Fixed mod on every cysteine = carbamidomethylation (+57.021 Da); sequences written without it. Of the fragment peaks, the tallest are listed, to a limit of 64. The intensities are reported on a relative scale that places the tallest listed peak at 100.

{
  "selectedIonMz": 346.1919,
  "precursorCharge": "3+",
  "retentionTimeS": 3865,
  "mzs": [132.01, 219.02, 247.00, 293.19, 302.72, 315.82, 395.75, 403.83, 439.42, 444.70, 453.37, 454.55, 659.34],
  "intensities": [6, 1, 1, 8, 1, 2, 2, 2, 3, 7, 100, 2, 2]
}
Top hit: DMRKQFVI (confident, 99%)
Modifications: none | Molecular formula: C46H77N13O12S | Mass error: +0.3 ppm | Explained intensity: 81% | Backbone bonds with an ion: 3 of 7 | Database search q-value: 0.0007 | Protein: T-complex protein 1 subunit epsilon (cct5, Q9UTM4) | Species: Schizosaccharomyces pombe | Precursor neutral mass: 1035.554 Da | Order not fixed by the main ion series: D1-M2, R3-Q5, F6-V7
Identified fragments:
| m/z | ion |
|---|---|
| 132.01 | y1+ |
| 247.00 | b2+ |
| 395.75 | y6++ |
| 453.37 | b7++ |
| 659.34 | b5+ |

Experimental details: The material is from Schizosaccharomyces pombe OY26. Recorded for this sample: strain: oy26; material: whole cell lysate; extract: in-gel digest with AspN. The digest was prepared with Asp-N. These are CID spectra acquired on LTQ Orbitrap Elite. Fragment m/z values are accurate only to about 0.5.